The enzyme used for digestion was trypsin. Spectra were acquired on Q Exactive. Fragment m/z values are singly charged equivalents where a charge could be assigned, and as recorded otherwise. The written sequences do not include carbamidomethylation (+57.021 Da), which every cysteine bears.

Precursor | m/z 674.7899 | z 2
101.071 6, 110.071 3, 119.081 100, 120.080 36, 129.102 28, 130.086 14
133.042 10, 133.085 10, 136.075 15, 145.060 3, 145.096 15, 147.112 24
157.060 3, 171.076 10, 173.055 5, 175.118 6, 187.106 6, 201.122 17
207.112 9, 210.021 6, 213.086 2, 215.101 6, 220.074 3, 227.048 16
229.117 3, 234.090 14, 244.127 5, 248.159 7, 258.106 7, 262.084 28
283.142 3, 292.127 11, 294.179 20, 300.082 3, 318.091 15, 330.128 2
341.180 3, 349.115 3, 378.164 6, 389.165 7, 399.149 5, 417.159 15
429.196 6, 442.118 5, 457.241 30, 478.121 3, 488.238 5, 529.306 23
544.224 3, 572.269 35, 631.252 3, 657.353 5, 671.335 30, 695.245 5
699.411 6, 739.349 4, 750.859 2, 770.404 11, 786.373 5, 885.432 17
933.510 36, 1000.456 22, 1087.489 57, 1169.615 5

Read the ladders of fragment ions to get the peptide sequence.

The neutral mass of the precursor (m/z 674.7899, 2+) is 1347.565 Da.

y series, C-terminal residue first, counted from water plus a proton (19.018):
y1 147.112: +128.094 = K
y2 294.179: +147.067 = F
y3 457.241: +163.062 = Y
y4 572.269: +115.028 = D
y5 671.335: +99.066 = V
y6 770.404: +99.069 = V
y7 885.432: +115.028 = D
y8 1000.456: +115.024 = D
y9 1087.489: +87.033 = S
Last y ion to MH+: 261.08 = a gap consistent with C(+57.02) + T, or M(+15.99) + N

Beginning at a proton (1.007), read the b ions from the N-terminus:
b2 262.084: +261.077 = a gap consistent with C(+57.02) + T, or M(+15.99) + N
b3 349.115: +87.031 = S

That gives [gap 261.077]SDDVVDYFK; these steps do not settle the rest.

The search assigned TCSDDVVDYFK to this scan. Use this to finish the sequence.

- TC[Carbamidomethyl]: calculated 261.078, observed 261.077
Whole peptide: calculated 1347.565 Da, measured 1347.565.

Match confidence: 0.99
Assigned peaks: 120.08 [Imm-F], 129.10 [y1-H2O], 130.09 [y1-NH3], 133.04 [Imm-C(cam)], 136.08 [Imm-Y], 147.11 [y1], 187.11 [internal DV-CO], 215.10 [internal DV], 234.09 [a2], 262.08 [b2], 294.18 [y2], 300.08 [internal SDD-H2O], 318.09 [internal SDD], 330.13 [internal DDV], 349.12 [b3], 378.16 [internal VDY], 417.16 [internal SDDV], 429.20 [internal DDVV], 457.24 [y3], 478.12 [internal CSDD], 572.27 [y4], 671.34 [y5], 770.40 [y6], 885.43 [y7], 1000.46 [y8], 1087.49 [y9]